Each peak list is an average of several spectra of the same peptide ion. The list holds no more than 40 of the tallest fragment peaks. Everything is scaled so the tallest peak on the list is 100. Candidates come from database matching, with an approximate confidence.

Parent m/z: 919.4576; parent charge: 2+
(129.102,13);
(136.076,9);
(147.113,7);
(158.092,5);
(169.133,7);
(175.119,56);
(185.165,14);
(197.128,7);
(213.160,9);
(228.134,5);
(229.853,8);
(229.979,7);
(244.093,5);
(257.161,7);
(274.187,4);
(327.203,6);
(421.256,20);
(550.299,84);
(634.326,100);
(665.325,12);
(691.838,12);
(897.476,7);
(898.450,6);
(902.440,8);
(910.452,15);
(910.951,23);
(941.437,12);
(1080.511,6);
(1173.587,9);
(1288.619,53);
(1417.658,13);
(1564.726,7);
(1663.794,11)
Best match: VLNEDGLRFEDEFVR
Assignment confidence: 99%
Mods: none | Matched intensity: 87% | Bond coverage: 10 of 14 | Protein: UDP-3-O-acyl-N-acetylglucosamine deacetylase (lpxC, P0A725) | Position in protein: 223-237 | Taxon: Escherichia coli | Residues whose order the peaks leave open: V1-L2, G6-R8, F9-E10
Peak labels:
(129.102,13) unknown;
(136.076,9) unknown;
(147.113,7) unknown;
(158.092,5) y1-NH3;
(169.133,7) unknown;
(175.119,56) y1;
(185.165,14) a2;
(197.128,7) unknown;
(213.160,9) b2;
(228.134,5) int(LN);
(229.853,8) unknown;
(229.979,7) unknown;
(244.093,5) int(NE);
(257.161,7) y2-NH3;
(274.187,4) y2;
(327.203,6) b3;
(421.256,20) y3;
(550.299,84) y4;
(634.326,100) y10²⁺;
(665.325,12) y5;
(691.838,12) y11²⁺;
(897.476,7) b8;
(898.450,6) unknown;
(902.440,8) unknown;
(910.452,15) precursor-H2O²⁺;
(910.951,23) precursor-NH3²⁺;
(941.437,12) y7;
(1080.511,6) y8-NH3;
(1173.587,9) b10;
(1288.619,53) b11;
(1417.658,13) b12;
(1564.726,7) b13;
(1663.794,11) b14

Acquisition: The biological material was derived from Escherichia coli. How were the ions fragmented? By HCD.